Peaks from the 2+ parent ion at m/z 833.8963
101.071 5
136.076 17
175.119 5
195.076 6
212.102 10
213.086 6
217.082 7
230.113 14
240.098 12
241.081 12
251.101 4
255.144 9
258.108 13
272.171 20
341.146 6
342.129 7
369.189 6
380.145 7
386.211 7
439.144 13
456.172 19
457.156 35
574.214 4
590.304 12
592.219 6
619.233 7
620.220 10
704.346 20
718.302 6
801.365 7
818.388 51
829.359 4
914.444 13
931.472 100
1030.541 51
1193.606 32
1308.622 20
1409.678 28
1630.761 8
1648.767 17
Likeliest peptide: QETDYVLNNGFNPR (0.99)
Molecular formula: C72H107N21O25 | Error: +2.0 ppm | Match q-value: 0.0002 | Observed mass: 1665.778 Da | Stretches of unproven order: Q1-E2, G10-F11
Marked peaks:
101.071 5 a1+
136.076 17 immonium Y
175.119 5 y1+
195.076 6 unknown
212.102 10 internal-NP
213.086 6 unknown
217.082 7 internal-TD
230.113 14 a2+
240.098 12 b2-H2O+
241.081 12 b2-NH3+
251.101 4 unknown
255.144 9 y2-NH3+
258.108 13 b2+
272.171 20 y2+
341.146 6 b3-H2O+
342.129 7 b3-NH3+
369.189 6 y3-NH3+
380.145 7 internal-TDY
386.211 7 y3+
439.144 13 unknown
456.172 19 b4-H2O+
457.156 35 b4-NH3+
574.214 4 unknown
590.304 12 y5+
592.219 6 unknown
619.233 7 b5-H2O+
620.220 10 b5-NH3+
704.346 20 y6+
718.302 6 b6-H2O+
801.365 7 y7-NH3+
818.388 51 y7+
829.359 4 unknown
914.444 13 y8-NH3+
931.472 100 y8+
1030.541 51 y9+
1193.606 32 y10+
1308.622 20 y11+
1409.678 28 y12+
1630.761 8 unknown
1648.767 17 unknown

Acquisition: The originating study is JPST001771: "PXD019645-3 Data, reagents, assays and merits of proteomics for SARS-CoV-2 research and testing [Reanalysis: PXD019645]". The sample: material: cells. The digestion used trypsin. Recorded on Orbitrap Fusion Lumos.